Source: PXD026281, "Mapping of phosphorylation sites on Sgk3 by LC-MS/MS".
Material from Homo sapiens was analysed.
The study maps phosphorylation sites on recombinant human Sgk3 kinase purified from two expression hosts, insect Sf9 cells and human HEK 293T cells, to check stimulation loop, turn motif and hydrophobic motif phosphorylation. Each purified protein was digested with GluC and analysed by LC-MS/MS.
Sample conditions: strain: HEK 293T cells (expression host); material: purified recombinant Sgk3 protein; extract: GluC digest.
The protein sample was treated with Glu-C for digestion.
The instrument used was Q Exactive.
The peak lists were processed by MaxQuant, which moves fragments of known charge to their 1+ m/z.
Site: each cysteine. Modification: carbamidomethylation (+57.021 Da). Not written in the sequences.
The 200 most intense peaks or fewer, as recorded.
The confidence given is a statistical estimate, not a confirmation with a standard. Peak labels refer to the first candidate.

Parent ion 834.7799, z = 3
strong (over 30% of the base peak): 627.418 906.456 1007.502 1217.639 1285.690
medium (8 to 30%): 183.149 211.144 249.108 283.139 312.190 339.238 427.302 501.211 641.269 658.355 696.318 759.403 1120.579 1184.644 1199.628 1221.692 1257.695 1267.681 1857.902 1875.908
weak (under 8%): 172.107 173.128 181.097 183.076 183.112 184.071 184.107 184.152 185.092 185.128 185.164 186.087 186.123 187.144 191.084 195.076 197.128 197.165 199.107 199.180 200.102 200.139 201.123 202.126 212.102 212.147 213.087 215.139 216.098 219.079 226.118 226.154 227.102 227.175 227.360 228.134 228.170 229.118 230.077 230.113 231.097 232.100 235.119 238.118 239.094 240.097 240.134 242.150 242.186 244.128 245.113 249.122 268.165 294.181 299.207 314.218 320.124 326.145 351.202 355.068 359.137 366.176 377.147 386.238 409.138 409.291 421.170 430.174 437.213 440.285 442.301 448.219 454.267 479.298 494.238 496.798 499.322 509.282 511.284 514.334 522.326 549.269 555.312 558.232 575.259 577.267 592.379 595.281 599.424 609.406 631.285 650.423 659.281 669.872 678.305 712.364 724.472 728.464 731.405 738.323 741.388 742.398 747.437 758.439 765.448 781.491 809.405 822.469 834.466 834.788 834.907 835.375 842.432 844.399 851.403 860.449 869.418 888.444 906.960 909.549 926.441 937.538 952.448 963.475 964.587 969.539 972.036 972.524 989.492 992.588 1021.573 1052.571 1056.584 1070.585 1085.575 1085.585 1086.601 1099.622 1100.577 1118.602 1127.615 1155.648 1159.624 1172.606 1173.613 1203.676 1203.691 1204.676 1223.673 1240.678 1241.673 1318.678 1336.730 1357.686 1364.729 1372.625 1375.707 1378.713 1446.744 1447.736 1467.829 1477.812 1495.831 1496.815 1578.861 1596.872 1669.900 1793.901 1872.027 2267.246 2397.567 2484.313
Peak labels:
249.108,y2
696.318,y6
809.405,y7
906.456,y8
1007.502,y9
1120.579,y10
1217.639,y11
1318.678,y12
1375.707,y13
1446.744,y14
1875.908,y18
186.123,b2
314.218,b3
427.302,b4
514.334,b5
627.418,b6
724.472,b7
781.491,b8
909.549,b9
1056.584,b10
1127.615,b11
1184.644,b12
1285.690,b13
1495.831,b15
1596.872,b16
231.097,y2-H2O
678.305,y6-H2O
888.444,y8-H2O
989.492,y9-H2O
1199.628,y11-H2O
1357.686,y13-H2O
1857.902,y18-H2O
409.291,b4-H2O
609.406,b6-H2O
992.588,b10-CH4SO
555.312,b11-H2O++
1221.692,b13-CH4SO
1267.681,b13-H2O
1364.729,b14-H2O
1477.812,b15-H2O
1578.861,b16-H2O
1118.602,b22-H2O++
599.424,a6
1099.622,a11
1257.695,a13
1467.829,a15
173.128,internal IS-CO
181.097,internal TP-H2O
183.112,internal IS-H2O
183.149,internal LP-CO
186.087,internal GQ
187.144,internal IT-CO
191.084,internal M[Oxidation]A-CO
197.128,internal IT-H2O
199.107,internal TP
201.123,internal IS
211.144,internal LP
212.102,internal AGT-H2O
215.139,internal IT
219.079,internal M[Oxidation]A
230.113,internal AGT
242.186,internal KI
244.128,internal KD
249.122,internal FT
268.165,internal LPG
283.139,internal PGQ
294.181,internal TPI-H2O
312.190,internal TPI
320.124,internal DGF
339.238,internal PLK
377.147,internal M[Oxidation]AGT
421.170,internal DGFT
430.174,internal PGQM[Oxidation]
440.285,internal TPLK
442.301,internal KISL
448.219,internal KDGF
454.267,internal PLKD
501.211,internal PGQM[Oxidation]A
511.284,internal PLKDG
522.326,internal PITPL
558.232,internal PGQM[Oxidation]AG
650.423,internal PITPLK
658.355,internal PLKDGF
184.152,internal LP-CO isotope
202.126,internal IS isotope
212.147,internal LP isotope
232.100,y2-H2O isotope
1447.736,y14 isotope
Shortlist:
#1 GKKISLPGQM[Oxidation]AGTPITPLKDGFTE: 99%
Mods: oxidation on M10 | Elemental formula: C111H184N28O35S | Source protein: Golgi reassembly-stacking protein 2 (GORASP2, Q9H8Y8) | Observed mass: 2501.318 Da